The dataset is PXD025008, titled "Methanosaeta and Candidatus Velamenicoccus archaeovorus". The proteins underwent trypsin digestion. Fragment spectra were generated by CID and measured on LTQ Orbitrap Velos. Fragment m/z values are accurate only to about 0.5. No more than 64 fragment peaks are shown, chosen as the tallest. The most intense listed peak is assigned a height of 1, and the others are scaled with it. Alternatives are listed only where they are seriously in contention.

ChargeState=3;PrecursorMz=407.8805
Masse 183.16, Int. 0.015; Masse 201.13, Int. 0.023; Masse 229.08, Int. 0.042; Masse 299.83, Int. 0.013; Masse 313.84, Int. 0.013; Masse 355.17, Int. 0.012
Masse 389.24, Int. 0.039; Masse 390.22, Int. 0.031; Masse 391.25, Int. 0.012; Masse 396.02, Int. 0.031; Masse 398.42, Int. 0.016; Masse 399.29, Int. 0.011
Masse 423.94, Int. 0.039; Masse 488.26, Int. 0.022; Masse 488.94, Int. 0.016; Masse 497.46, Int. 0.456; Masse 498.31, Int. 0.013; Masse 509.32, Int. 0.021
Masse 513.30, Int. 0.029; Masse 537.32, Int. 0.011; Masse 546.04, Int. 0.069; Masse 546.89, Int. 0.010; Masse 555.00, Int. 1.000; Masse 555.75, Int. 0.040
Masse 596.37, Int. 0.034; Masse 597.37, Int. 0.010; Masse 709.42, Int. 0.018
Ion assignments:
201.13  a2+
229.08  b2+
423.94  y7++
488.26  y8-H2O++
497.46  y8++
509.32  y4+
513.30  b4+
555.00  y9++
596.37  y5+
597.37  y5+ iso1
709.42  y6+
Best match: IDFHLSSFQK
How sure: confident, 99%
PTMs: none; Formula: C57H84N14O16; Mass error: +0.6 ppm; Share of listed intensity explained: 83%; Backbone bonds with an ion: 6 of 9; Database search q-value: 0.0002; Measured neutral mass: 1220.620 Da